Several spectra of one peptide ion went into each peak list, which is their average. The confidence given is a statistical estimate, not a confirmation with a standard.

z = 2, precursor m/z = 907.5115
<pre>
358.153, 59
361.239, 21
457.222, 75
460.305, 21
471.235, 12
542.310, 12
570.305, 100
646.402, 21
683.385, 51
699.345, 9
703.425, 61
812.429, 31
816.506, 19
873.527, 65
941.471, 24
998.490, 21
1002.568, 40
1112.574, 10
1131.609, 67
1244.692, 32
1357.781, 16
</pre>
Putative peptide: DLEVLIEEGIGSVVLTK (confidence 0.99)
Molecular formula: C81H140N18O28
Cleavages seen: 11 of 16
Ions assigned: y3 (361.239), y4 (460.305), y6 (646.402), y7 (703.425), y8 (816.506), y9 (873.527), y10 (1002.568), y11 (1131.609), y12 (1244.692), y13 (1357.781), b3 (358.153), b4 (457.222), b5 (570.305), b6 (683.385), b7 (812.429), b8 (941.471), b9 (998.490), a5 (542.310)

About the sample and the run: Derived from Zea mays. Which fragmentation method? CID.